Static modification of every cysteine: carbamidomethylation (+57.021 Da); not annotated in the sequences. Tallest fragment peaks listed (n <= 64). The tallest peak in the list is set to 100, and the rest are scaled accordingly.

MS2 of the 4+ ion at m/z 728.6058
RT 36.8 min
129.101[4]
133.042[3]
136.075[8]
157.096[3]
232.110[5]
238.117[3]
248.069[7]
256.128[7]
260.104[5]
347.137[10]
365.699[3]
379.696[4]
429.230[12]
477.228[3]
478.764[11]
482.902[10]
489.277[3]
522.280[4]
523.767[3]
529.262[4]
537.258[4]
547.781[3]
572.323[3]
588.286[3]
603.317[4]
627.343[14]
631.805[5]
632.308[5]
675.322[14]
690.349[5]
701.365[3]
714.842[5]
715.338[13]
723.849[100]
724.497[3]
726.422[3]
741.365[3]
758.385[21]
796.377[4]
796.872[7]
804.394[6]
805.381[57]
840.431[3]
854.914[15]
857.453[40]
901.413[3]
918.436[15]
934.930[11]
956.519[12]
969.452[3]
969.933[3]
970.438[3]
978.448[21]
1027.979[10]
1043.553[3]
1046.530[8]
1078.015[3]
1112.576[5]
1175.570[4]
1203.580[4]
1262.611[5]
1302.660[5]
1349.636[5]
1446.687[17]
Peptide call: GVEKNVMVVSCVYPSSEKNNSNSLNR
How sure: very high, 99%
Alternatives: none
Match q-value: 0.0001
From protein: Serine/threonine-protein phosphatase 4 regulatory subunit 2 (PPP4R2, Q9NY27)
Location: 124-149
Order not shown by the fragments: G1-V2, E3-V6, S23-R26
What each peak is: a2 at 129.101; imm(C(cam)) at 133.042; imm(Y) at 136.075; b2 at 157.096; internal-CV-28 at 232.110; internal-SC at 248.069; b5-17(2+) at 256.128; internal-CV at 260.104; internal-VSC at 347.137; b7(2+) at 379.696; b8(2+) at 429.230; b9(2+) at 478.764; y13(3+) at 482.902; y4 at 489.277; b10(2+) at 522.280; y9(2+) at 523.767; internal-PSSEK at 529.262; y14(3+) at 537.258; y10(2+) at 588.286; y5 at 603.317; b6 at 627.343; y11(2+) at 631.805; y11(2+) M+1 at 632.308; y12(2+) at 675.322; y6 at 690.349; y13-18(2+) at 714.842; y13-17(2+) at 715.338; y13(2+) at 723.849; b7 at 758.385; y14-18(2+) at 796.377; y14-17(2+) at 796.872; y7 at 804.394; y14(2+) at 805.381; b8-17 at 840.431; y15(2+) at 854.914; b8 at 857.453; y8-17 at 901.413; y8 at 918.436; y16(2+) at 934.930; b9 at 956.519; y17-17(2+) at 969.933; y17-17(2+) M+1 at 970.438; y17(2+) at 978.448; y18(2+) at 1027.979; b10 at 1043.553; y9 at 1046.530; y10 at 1175.570; b11 at 1203.580; y11 at 1262.611; b12 at 1302.660; y12 at 1349.636; y13 at 1446.687

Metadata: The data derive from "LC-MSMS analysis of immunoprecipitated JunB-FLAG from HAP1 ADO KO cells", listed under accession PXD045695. Sample species: Homo sapiens. Experimental condition: strain: HAP1; material: cells; genotype: ADO knockout, transfected with JUNB-FLAG plasmid; health: chronic myelogenous leukemia derived cell line; treatment: non-targeting control siRNA; dose: 25 nM siRNA; medium: IMDM; extract: JUNB-FLAG immunoprecipitation (Flag-Trap), Arg-C digest. Data were collected with HCD fragmentation on Orbitrap Eclipse.